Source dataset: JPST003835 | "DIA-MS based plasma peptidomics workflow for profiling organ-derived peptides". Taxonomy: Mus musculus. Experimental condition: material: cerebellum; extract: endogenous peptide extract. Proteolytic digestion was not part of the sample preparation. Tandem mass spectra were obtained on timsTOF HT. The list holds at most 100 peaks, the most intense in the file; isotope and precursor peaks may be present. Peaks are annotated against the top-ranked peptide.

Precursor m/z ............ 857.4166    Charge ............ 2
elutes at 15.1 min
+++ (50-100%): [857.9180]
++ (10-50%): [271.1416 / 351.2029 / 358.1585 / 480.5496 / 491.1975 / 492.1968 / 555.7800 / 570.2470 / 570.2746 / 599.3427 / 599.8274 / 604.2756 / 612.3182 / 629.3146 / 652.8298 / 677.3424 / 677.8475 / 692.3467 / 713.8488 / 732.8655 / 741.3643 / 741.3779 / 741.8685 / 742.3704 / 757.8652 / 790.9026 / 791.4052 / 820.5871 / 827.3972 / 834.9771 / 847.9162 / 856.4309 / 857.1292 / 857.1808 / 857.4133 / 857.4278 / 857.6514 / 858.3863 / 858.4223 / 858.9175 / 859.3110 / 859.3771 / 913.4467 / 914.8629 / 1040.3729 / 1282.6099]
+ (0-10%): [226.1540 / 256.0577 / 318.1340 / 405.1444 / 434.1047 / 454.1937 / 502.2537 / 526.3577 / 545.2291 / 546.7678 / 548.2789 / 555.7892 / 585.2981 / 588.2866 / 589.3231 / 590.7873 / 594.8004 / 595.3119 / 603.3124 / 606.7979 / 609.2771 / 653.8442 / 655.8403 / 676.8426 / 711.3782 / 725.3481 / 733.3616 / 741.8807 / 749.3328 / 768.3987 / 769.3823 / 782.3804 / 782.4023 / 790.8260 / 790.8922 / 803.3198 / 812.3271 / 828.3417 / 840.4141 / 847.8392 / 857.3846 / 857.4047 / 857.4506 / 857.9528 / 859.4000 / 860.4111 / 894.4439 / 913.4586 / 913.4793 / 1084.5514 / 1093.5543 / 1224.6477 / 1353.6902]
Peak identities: y4 491.20; y5 +I 604.28; y8 +GPT 859.40; y16^2+ 757.87; b3 +AQA 271.14; b8 711.38; b9 +G 768.40; b13^2+ 555.78; b14^2+ +I 612.32; b15^2+ +E 676.84; b16^2+ +E 741.36; b17^2+ +V 790.90; y15-17^2+ 713.85; b11-18 894.44; b13-18^2+ 546.77; b14-18^2+ 603.31; b16-17^2+ 732.87; b17-17^2+ 782.38; precursor^2+ 857.41; internal-EEV 358.16; internal-PTIEE 570.27; b15^2+ isotope 677.34; b16-17^2+ isotope 733.36; b16^2+ isotope 741.87; b16^2+ 2nd isotope 742.37; b17^2+ isotope 791.41; y8 isotope 860.41
Proposed sequence: AQAPKGASGSGPTIEEVD
Match confidence: 99%
Also possible: none found
Formula: C71H116N20O29 | Calculated mass: 1712.8217 Da | Precursor error: -1.8 ppm | Bond coverage: 10 of 17 | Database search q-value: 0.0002 | Stretches of unproven order: A1-Q2, P4-S8, G11-T13